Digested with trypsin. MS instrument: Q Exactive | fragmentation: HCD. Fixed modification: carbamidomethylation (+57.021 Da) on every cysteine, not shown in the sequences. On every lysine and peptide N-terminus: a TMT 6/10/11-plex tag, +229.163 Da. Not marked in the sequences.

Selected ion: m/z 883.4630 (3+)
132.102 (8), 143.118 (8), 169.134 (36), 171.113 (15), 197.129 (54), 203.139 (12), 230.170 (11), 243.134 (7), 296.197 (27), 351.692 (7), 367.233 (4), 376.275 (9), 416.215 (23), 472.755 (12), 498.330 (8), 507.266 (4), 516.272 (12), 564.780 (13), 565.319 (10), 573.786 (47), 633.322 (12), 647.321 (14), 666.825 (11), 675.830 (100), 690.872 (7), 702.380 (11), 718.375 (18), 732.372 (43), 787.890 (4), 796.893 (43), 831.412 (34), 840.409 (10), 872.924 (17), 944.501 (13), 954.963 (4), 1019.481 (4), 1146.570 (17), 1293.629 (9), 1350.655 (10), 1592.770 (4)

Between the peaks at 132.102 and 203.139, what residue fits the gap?
The distance between the peaks is 71.037, which fits the residue mass of alanine (A), 71.037.

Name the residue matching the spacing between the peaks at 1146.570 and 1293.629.
Observed 147.059, residue mass 147.068, matched to phenylalanine (F).

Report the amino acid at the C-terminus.
Leucine or isoleucine, symbol L/I.

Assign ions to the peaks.
y1 +I 132.102; y2 +A 203.139; y5 +PVV 498.330; b3 +TFS 565.319; b4 +H 702.380; b4++ 351.692; b5++ +E 416.215; b6 +L 944.501; b6++ 472.755; b7++ +S 516.272; b8 +D 1146.570; b8++ 573.786; b9 +F 1293.629; b9++ 647.321; b10 +G 1350.655; b10++ 675.830; b11++ +L 732.372; b12 +E 1592.770; b12++ 796.893; b13++ +S 840.409; b16++ +TAG 954.963; b17++ +E 1019.481; b7-H2O++ 507.266; b8-H2O++ 564.780; b10-H2O++ 666.825; b12-H2O++ 787.890; int GL-CO 143.118; int PV-CO 169.134; int GL 171.113; int PV 197.129; int EL 243.134; int PVV 296.197; int PVVA 367.233; intact tag 230.170

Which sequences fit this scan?
TFSHELSDFGLESTAGEIPVVAI 0.99

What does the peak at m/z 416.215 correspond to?
m/z 416.215: b5++, the first 5 residues (TFSHE), charge 2+.

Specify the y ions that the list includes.
y1, y2 and y5.